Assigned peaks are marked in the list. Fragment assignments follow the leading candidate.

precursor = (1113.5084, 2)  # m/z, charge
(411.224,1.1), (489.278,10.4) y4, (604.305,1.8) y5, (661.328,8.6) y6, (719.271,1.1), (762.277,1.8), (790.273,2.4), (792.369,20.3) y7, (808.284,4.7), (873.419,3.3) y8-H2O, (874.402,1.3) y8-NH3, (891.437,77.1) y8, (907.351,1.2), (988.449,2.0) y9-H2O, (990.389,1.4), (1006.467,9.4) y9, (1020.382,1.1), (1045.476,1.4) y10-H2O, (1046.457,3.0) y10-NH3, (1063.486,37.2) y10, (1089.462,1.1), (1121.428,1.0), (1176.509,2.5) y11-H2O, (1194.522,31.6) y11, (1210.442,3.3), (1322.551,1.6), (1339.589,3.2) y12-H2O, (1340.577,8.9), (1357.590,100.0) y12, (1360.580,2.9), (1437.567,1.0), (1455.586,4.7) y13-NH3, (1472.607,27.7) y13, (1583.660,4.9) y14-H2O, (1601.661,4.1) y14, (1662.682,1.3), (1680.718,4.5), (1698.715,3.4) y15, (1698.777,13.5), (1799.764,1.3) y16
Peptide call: VEVVTPEDYMGDVMGDLNSR
Confidence: 99%
Other possibilities: none in contention
Modifications: none
Formula: C93H148N24O35S2
Calculated mass: 2224.9980 Da
Intensity explained: 87%
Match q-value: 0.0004
From protein: Elongation factor G (fusA, Q18CF4)
Protein's organism: Clostridioides difficile
Observed mass: 2225.002 Da
Stretches of unproven order: V1-V4, L17-R20

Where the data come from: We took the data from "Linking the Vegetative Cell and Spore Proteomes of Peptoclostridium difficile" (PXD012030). The material is from Clostridioides difficile 630. Conditions of this sample: strain: 630; method: 15N metabolic labelling; ZIC-HILIC fractionation; nanoLC FT-ICR MS/MS. Protease used: trypsin.